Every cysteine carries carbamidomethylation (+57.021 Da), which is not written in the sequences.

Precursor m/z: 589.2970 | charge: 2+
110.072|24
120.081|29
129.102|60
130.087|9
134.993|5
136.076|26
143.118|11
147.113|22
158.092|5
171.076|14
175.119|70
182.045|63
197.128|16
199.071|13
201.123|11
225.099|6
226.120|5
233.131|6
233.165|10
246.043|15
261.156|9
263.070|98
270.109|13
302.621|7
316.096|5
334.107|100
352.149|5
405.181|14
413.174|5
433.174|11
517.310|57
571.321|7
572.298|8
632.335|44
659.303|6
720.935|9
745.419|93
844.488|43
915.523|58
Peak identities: 334.11 -> b3; 263.07 -> b2; 745.42 -> y7; 175.12 -> y1; 915.52 -> y9; 517.31 -> y5; 632.34 -> y6; 844.49 -> y8; 405.18 -> a4; 199.07 -> b2-CH4SO; 270.11 -> b3-CH4SO; 433.17 -> b4; 316.10 -> b3-H2O; 158.09 -> y1-NH3
Candidate sequences:
1. DM[+15.9949]AVLDGSVVR 99%
Modifications: oxidation on M2; Molecular formula: C48H84N14O18S; Monoisotopic mass: 1176.5809 Da; Matched intensity: 62%; Cleavages seen: 6 of 10; Specificity: one end was not made by the enzyme; Order taken from the database: D1-M2, G7-V10

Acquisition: Biological source: Brachypodium distachyon. Sample conditions: material: leaf; health: healthy; extract: co-immunoprecipitation eluate, in-gel trypsin digest. The protein sample was treated with trypsin for digestion. Measured on Q Exactive HF. Peaks come from MaxQuant's processed lists, in which most multiply charged fragments are given as 1+.